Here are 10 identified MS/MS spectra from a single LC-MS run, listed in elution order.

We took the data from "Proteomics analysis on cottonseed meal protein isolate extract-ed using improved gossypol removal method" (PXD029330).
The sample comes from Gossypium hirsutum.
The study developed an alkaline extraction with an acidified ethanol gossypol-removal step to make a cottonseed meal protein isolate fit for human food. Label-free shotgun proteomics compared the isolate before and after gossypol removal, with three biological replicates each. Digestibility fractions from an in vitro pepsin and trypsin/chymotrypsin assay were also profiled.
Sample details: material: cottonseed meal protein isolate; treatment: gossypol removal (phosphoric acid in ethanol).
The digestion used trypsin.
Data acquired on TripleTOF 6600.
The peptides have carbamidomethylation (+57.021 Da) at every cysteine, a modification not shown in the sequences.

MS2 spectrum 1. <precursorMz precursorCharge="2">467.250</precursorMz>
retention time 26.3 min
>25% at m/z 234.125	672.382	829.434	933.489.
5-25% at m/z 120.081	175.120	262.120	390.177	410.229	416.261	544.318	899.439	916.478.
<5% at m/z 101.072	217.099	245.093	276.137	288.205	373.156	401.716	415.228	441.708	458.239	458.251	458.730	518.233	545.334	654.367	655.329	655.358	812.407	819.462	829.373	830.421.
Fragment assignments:
| m/z | ion |
|---|---|
| 175.120 | y1 |
| 288.205 | y2 |
| 416.261 | y3 |
| 544.318 | y4 |
| 672.382 | y5 |
| 819.462 | y6 |
| 410.229 | y6^2 |
| 262.120 | b2 |
| 390.177 | b3 |
| 518.233 | b4 |
| 655.358 | y5-NH3 |
| 401.716 | y6-NH3^2 |
| 245.093 | b2-NH3 |
| 373.156 | b3-NH3 |
| 234.125 | a2 |
| 458.239 | precursor-H2O^2 |
| 458.730 | precursor-NH3^2 |
| 933.489 | precursor |
| 276.137 | FQ internal |
| 101.072 | imm. Q |
| 120.081 | imm. F |
Peptide: NFQQQLR
Confidence: 99%

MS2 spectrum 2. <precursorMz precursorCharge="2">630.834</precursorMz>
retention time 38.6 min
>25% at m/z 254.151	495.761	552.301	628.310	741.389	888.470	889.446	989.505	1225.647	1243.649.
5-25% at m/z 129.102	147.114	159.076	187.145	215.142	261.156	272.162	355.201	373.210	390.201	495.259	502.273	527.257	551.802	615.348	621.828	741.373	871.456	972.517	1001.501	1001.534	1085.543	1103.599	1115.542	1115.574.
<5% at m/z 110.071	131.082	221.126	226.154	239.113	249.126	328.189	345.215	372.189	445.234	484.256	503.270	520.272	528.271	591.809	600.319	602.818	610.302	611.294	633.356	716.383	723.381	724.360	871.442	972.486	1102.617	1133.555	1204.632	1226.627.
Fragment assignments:
| m/z | ion |
|---|---|
| 147.114 | y1 |
| 261.156 | y2 |
| 390.201 | y3 |
| 527.257 | y4 |
| 628.310 | y5 |
| 741.389 | y6 |
| 888.470 | y7 |
| 989.505 | y8 |
| 495.259 | y8^2 |
| 551.802 | y9^2 |
| 159.076 | b2 |
| 272.162 | b3 |
| 373.210 | b4 |
| 520.272 | b5 |
| 633.356 | b6 |
| 871.456 | b8 |
| 129.102 | y1-H2O |
| 372.189 | y3-H2O |
| 610.302 | y5-H2O |
| 723.381 | y6-H2O |
| 724.360 | y6-NH3 |
| 871.442 | y7-NH3 |
| 972.486 | y8-NH3 |
| 1085.543 | y9-NH3 |
| 254.151 | b3-H2O |
| 355.201 | b4-H2O |
| 502.273 | b5-H2O |
| 615.348 | b6-H2O |
| 716.383 | b7-H2O |
| 131.082 | a2 |
| 345.215 | a4 |
| 621.828 | precursor-H2O^2 |
| 239.113 | TH internal |
| 249.126 | TF internal |
| 110.071 | imm. H |
Peptide: GTLTFLTHENK
Confidence: 99%

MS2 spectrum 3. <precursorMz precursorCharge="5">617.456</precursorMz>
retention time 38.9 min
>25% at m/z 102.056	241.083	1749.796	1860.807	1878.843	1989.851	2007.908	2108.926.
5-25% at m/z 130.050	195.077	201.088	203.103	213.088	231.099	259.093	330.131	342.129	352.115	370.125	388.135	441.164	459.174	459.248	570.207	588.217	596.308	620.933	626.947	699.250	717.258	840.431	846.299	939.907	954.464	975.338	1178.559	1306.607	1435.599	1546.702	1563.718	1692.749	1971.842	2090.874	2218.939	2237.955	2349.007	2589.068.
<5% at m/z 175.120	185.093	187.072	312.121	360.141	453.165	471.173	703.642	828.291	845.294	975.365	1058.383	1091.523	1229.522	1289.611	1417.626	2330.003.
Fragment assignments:
| m/z | ion |
|---|---|
| 175.120 | y1 |
| 459.248 | y3 |
| 596.308 | y4 |
| 840.431 | y6 |
| 954.464 | y7 |
| 1091.523 | y8 |
| 1178.559 | y9 |
| 1306.607 | y10 |
| 1563.718 | y12 |
| 1692.749 | y13 |
| 1749.796 | y14 |
| 1878.843 | y15 |
| 939.907 | y15^2 |
| 626.947 | y15^3 |
| 2007.908 | y16 |
| 2108.926 | y17 |
| 703.642 | y17^3 |
| 2237.955 | y18 |
| 259.093 | b2 |
| 388.135 | b3 |
| 459.174 | b4 |
| 588.217 | b5 |
| 717.258 | b6 |
| 846.299 | b7 |
| 975.338 | b8 |
| 1289.611 | y10-NH3 |
| 1417.626 | y11-H2O |
| 1546.702 | y12-NH3 |
| 1860.807 | y15-H2O |
| 1989.851 | y16-H2O |
| 2090.874 | y17-H2O |
| 2349.007 | y19-H2O |
| 241.083 | b2-H2O |
| 370.125 | b3-H2O |
| 441.164 | b4-H2O |
| 570.207 | b5-H2O |
| 699.250 | b6-H2O |
| 828.291 | b7-H2O |
| 1058.383 | b9-H2O |
| 102.056 | a1 |
| 231.099 | a2 |
| 360.141 | a3 |
| 187.072 | EG internal |
| 201.088 | EA internal |
| 312.121 | EEA-H2O internal |
| 330.131 | EEA internal |
Peptide: EEEAEEEETEEGEQEQSHNPFHFHR
Confidence: 99%

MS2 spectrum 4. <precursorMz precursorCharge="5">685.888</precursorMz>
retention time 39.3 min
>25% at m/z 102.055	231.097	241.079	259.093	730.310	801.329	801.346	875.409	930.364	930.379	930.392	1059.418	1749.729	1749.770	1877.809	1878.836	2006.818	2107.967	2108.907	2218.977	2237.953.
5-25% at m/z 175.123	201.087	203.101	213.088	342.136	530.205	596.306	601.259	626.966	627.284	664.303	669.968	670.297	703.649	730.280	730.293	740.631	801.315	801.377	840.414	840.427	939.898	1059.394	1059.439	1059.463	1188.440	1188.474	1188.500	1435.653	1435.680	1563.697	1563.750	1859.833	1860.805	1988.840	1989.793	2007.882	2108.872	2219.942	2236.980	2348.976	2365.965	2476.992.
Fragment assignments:
| m/z | ion |
|---|---|
| 596.306 | y4 |
| 840.427 | y6 |
| 1435.653 | y11 |
| 1563.697 | y12 |
| 1749.770 | y14 |
| 875.409 | y14^2 |
| 1878.836 | y15 |
| 2007.882 | y16 |
| 669.968 | y16^3 |
| 2108.907 | y17 |
| 703.649 | y17^3 |
| 2237.953 | y18 |
| 601.259 | b5 |
| 730.293 | b6 |
| 801.329 | b7 |
| 930.379 | b8 |
| 1059.418 | b9 |
| 530.205 | b9^2 |
| 1188.474 | b10 |
| 1860.805 | y15-H2O |
| 2219.942 | y18-H2O |
| 2348.976 | y19-H2O |
| 102.055 | imm. E |
| 670.297 | y16^3+i |
Peptide: GEREEEAEEEETEEGEQEQSHNPFHFHR
Confidence: 99%

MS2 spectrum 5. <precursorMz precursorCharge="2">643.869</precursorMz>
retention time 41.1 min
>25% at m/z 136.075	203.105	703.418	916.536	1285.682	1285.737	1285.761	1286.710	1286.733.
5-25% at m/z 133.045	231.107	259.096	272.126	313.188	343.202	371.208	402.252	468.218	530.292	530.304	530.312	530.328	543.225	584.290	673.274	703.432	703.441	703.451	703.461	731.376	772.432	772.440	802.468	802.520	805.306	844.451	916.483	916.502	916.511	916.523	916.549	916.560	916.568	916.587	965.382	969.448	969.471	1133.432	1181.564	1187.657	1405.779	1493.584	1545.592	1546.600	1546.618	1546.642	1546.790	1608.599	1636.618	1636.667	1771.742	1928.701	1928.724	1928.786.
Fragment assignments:
| m/z | ion |
|---|---|
| 703.432 | y7 |
| 916.549 | y9 |
| 1187.657 | y12 |
| 272.126 | b3 |
| 468.218 | b5-NH3 |
| 1286.733 | precursor |
Peptide: VGDVNVSATIIAK
Confidence: 90%

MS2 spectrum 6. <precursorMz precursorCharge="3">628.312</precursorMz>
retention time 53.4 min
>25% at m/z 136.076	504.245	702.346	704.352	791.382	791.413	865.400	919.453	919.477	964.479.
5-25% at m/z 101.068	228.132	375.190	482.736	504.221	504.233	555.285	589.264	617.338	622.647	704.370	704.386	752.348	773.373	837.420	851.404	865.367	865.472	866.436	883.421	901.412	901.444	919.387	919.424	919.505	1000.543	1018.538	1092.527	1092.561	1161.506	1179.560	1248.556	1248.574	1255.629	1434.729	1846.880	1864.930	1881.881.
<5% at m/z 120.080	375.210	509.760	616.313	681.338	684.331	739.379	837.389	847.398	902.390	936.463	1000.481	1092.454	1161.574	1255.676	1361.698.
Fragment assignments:
| m/z | ion |
|---|---|
| 504.245 | y4 |
| 704.352 | y6 |
| 791.382 | y7 |
| 919.453 | y8 |
| 509.760 | y9^2 |
| 555.285 | b6 |
| 702.346 | b7 |
| 865.400 | b8 |
| 964.479 | b9 |
| 1092.527 | b10 |
| 1179.560 | b11 |
| 773.373 | y7-H2O |
| 901.444 | y8-H2O |
| 684.331 | b7-H2O |
| 847.398 | b8-H2O |
| 1161.574 | b11-H2O |
| 1248.574 | b12-H2O |
| 1361.698 | b13-H2O |
| 622.647 | precursor-NH3^3 |
| 228.132 | VQ internal |
| 589.264 | PEGSAF internal |
| 120.080 | imm. F |
| 136.076 | imm. Y |
Peptide: LPEGSAFYVQSSLEAER
Confidence: 90%

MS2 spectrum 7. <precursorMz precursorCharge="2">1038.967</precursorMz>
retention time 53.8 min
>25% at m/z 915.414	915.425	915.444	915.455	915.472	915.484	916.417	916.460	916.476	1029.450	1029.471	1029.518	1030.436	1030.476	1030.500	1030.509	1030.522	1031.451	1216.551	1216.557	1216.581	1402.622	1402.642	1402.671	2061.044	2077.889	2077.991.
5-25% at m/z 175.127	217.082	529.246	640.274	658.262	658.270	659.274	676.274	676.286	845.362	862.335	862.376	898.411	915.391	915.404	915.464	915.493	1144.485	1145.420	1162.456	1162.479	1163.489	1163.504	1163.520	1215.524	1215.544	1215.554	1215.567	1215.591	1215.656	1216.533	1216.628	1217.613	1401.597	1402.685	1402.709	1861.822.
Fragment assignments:
| m/z | ion |
|---|---|
| 915.444 | y7 |
| 1215.567 | y9 |
| 217.082 | b2 |
| 676.274 | b7 |
| 1162.479 | b10 |
| 898.411 | y7-NH3 |
| 658.270 | b7-H2O |
| 1030.436 | precursor-NH3^2 |
Peptide: SEAGTTEWWNPNCQQLR
Confidence: 90%

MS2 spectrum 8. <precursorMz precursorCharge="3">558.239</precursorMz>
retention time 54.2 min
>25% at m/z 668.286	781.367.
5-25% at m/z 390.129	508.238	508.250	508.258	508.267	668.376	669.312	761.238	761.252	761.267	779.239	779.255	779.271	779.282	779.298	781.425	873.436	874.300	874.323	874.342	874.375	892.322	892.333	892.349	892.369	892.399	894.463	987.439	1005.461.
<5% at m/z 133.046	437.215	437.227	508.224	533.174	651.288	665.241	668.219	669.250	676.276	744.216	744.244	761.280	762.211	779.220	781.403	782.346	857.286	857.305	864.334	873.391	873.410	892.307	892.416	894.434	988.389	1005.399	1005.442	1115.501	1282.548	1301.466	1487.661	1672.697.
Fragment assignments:
| m/z | ion |
|---|---|
| 437.215 | y3 |
| 508.250 | y4 |
| 668.286 | y5 |
| 781.367 | y6 |
| 894.463 | y7 |
| 1282.548 | y10 |
| 779.255 | b7 |
| 892.349 | b8 |
| 1005.442 | b9 |
| 533.174 | b5-H2O |
| 761.252 | b7-H2O |
| 874.342 | b8-H2O |
| 987.439 | b9-H2O |
| 988.389 | b9-NH3 |
| 1672.697 | precursor |
Peptide: ESSSCNNLLCAFDR
Confidence: 90%

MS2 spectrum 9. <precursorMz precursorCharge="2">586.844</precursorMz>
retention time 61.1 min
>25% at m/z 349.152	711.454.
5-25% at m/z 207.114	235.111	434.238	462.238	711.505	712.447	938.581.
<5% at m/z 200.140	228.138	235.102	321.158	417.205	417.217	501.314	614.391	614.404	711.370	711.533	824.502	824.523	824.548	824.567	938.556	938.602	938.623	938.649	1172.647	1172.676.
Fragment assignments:
| m/z | ion |
|---|---|
| 501.314 | y5 |
| 614.404 | y6 |
| 711.454 | y7 |
| 824.523 | y8 |
| 938.581 | y9 |
| 235.111 | b2 |
| 349.152 | b3 |
| 462.238 | b4 |
| 207.114 | a2 |
| 321.158 | a3 |
| 434.238 | a4 |
| 1172.676 | precursor |
Peptide: SFNIPIAAALR
Confidence: 99%

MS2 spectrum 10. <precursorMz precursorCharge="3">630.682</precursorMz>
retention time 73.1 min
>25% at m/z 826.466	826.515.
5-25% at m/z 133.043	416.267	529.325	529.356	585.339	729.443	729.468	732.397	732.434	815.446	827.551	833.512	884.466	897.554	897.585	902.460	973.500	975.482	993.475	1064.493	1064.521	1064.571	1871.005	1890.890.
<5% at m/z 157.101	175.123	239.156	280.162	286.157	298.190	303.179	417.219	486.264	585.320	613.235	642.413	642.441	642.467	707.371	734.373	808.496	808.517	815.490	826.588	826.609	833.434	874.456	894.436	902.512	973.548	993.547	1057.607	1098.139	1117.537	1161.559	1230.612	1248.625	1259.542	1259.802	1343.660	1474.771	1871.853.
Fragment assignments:
| m/z | ion |
|---|---|
| 303.179 | y2 |
| 416.267 | y3 |
| 529.356 | y4 |
| 642.441 | y5 |
| 729.468 | y6 |
| 826.515 | y7 |
| 897.554 | y8 |
| 585.339 | b5 |
| 732.397 | b6 |
| 993.475 | b8 |
| 1064.521 | b9 |
| 1161.559 | b10 |
| 1248.625 | b11 |
| 1474.771 | b13 |
| 808.496 | y7-H2O |
| 815.446 | b7-H2O |
| 975.482 | b8-H2O |
| 1230.612 | b11-H2O |
| 1343.660 | b12-H2O |
| 133.043 | imm. C(cam) |
Peptide: VPQFLFTCAPSLLLQR
Confidence: 99%